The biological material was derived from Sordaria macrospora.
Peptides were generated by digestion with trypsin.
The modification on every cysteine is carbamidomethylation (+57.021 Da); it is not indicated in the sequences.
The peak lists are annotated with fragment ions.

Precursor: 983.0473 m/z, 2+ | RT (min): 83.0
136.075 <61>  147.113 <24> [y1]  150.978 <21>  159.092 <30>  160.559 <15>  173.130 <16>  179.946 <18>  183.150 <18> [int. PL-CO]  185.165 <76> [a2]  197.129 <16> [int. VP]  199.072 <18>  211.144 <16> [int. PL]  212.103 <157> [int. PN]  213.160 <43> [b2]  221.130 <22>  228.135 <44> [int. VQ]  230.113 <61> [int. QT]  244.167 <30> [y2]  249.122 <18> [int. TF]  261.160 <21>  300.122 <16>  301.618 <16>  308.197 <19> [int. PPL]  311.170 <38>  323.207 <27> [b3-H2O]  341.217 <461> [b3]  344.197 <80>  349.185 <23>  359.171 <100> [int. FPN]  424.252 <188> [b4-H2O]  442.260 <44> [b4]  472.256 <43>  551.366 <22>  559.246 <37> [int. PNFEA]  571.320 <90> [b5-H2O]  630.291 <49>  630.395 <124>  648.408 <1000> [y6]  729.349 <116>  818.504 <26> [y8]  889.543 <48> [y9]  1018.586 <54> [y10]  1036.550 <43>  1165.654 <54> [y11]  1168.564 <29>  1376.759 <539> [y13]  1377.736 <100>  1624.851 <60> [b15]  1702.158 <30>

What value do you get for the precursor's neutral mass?
The value is 1964.080 Da, the product of (m/z − 1.00728) and 2.

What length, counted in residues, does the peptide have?
Residue count: 18.

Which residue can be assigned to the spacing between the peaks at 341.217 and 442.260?
The gap comes to 101.043. The residue that fits is threonine (T), residue mass 101.048.

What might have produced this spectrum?
LVQTFPNFEAAVPPLPPK
Assignment confidence: 99%

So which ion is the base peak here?
The ion observed at m/z 648.408 is y6. It represents the last 6 residues (PPLPPK), charge 1+.

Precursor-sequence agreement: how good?
Using the theoretical m/z of 983.0458, one obtains an error of +1.5 ppm.